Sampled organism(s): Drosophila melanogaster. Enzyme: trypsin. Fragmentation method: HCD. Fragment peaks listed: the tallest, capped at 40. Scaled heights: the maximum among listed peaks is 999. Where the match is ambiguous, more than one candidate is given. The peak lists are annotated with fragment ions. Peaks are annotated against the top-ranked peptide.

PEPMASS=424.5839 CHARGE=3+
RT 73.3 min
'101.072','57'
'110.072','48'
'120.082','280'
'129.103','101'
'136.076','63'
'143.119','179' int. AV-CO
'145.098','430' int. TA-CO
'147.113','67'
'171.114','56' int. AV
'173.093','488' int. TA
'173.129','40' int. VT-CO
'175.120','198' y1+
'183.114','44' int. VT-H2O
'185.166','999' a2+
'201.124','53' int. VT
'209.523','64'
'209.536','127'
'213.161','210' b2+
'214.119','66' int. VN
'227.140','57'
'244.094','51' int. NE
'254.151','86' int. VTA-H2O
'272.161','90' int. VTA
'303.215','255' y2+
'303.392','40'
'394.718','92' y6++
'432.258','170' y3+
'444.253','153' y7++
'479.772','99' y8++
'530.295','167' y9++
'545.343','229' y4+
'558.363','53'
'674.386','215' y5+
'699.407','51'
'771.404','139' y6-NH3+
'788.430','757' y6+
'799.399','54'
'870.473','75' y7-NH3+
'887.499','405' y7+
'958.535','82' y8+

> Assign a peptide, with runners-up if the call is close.
* LVTAVNEIEKR | confident

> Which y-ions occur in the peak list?
y1, y2, y3, y4, y5, y6, y7, y8 and y9.

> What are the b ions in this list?
b2.

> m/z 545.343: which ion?
The ion y4+ accounts for m/z 545.343: the last 4 residues (IEKR), charge 1+.